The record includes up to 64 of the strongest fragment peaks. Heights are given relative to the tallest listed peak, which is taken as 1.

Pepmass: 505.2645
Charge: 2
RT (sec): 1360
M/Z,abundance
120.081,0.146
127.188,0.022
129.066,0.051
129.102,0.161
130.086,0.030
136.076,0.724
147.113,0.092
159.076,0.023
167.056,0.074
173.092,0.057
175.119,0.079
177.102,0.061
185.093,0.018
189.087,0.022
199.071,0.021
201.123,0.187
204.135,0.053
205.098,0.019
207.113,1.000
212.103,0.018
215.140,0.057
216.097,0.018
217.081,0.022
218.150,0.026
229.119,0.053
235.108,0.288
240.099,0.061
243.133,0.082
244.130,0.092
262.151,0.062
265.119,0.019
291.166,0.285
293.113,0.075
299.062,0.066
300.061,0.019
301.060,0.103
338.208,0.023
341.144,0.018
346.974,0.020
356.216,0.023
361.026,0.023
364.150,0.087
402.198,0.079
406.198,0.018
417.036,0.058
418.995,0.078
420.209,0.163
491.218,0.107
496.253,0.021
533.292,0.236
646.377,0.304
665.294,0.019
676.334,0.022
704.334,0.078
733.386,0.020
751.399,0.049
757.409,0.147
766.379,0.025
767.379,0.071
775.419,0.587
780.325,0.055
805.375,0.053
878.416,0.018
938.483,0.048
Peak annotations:
m/z 147.11: y1 +K
m/z 204.14: y2 +G
m/z 291.17: y3 +S
m/z 420.21: y4 +E
m/z 533.29: y5 +L
m/z 646.38: y6 +L
m/z 775.42: y7 +E
m/z 938.48: y8 +Y
m/z 235.11: b2 +AY
m/z 364.15: b3 +E
m/z 129.10: y1-H2O
m/z 130.09: y1-NH3
m/z 402.20: y4-H2O
m/z 757.41: y7-H2O
m/z 207.11: a2
m/z 496.25: precursor-H2O^2+
m/z 189.09: internal ES-CO
m/z 199.07: internal ES-H2O
m/z 215.14: internal EL-CO
m/z 217.08: internal ES
m/z 243.13: internal EL
m/z 265.12: internal YE-CO
m/z 293.11: internal YE
m/z 338.21: internal ELL-H2O
m/z 356.22: internal ELL
m/z 406.20: internal YEL
m/z 136.08: immonium Y
Suggested sequence: AYELLESGK, 99%
Modified residues: none | Elemental formula: C45H72N10O16 | Precursor mass error: +1.7 ppm | Matched intensity: 70% | Backbone bonds with an ion: 8 of 8 | Protein match: Probable quinone oxidoreductase (qorA, A0A2B4SDG9) | Residues: 288-296 | Organism: Stylophora pistillata | Stretches of unproven order: none

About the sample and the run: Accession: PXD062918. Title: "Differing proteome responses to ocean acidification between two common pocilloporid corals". Sample from Stylophora pistillata. Conditions of this sample: material: whole body tissue; treatment: seawater pCO2 ~480 ppm (control); time: 62 days; medium: seawater at 28 C; method: Q Exactive HF, label-free. The enzyme used for digestion was trypsin. Method used for fragmentation: HCD.